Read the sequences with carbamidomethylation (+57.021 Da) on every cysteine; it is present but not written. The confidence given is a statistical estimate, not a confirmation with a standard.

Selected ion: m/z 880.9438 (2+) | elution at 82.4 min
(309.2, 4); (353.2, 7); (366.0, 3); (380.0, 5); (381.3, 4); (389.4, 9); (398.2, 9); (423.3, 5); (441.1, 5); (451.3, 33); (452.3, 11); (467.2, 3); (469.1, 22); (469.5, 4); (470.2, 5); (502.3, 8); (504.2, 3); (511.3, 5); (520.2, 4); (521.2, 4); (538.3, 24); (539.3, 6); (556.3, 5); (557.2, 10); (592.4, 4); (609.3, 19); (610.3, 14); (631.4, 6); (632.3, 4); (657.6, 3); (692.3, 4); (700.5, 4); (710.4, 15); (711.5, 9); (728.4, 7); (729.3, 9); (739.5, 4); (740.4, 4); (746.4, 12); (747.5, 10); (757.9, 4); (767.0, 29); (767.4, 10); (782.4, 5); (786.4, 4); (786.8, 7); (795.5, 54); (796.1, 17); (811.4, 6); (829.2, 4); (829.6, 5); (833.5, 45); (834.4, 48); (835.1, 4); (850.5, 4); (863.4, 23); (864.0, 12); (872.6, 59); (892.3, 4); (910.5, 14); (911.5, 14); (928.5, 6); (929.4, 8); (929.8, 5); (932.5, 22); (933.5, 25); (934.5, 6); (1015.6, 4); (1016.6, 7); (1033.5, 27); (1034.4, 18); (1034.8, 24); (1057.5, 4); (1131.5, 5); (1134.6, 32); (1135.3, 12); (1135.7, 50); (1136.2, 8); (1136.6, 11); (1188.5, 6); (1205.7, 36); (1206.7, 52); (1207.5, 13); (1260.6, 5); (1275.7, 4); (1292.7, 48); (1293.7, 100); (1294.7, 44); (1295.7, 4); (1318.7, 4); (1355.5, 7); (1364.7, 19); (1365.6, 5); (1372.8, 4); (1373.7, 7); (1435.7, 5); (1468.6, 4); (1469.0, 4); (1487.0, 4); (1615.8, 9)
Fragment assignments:
389.4 y3
502.3 y4
631.4 y5
746.4 y6
833.5 y7
932.5 y8
1033.5 y9
1134.6 y10
1205.7 y11
1292.7 y12
398.2 b5
469.1 b6
556.3 b7
928.5 b11
729.3 y6-17
1016.6 y9-17
1275.7 y12-17
309.2 b4-18
451.3 b6-18
538.3 b7-18
609.3 b8-18
710.4 b9-18
811.4 b10-18
910.5 b11-18
452.3 b6-18 M+1
711.5 b9-18 M+1
1034.4 y9 M+1
Top candidate: ATGPAASATTVSDELLEK 99%
Theoretical neutral mass: 1759.8840 Da
Error: -6.2 ppm
Backbone bonds with an ion: 11 of 17
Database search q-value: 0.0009
Neutral mass: 1759.873 Da
Cleavage: one end was not made by the enzyme
Order not fixed by the main ion series: A1-A5, L16-K18

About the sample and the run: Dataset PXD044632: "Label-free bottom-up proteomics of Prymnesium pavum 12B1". This sample is of Prymnesium parvum origin. Sample conditions: strain: 12B1; material: lyophilized cell pellet; extract: tryptic peptides (urea/SDS lysate). Protein cleavage by trypsin. Peptides were fragmented with CID and the spectra were recorded on Orbitrap Fusion. Low-resolution MS/MS; allow 0.5 m/z on fragment masses.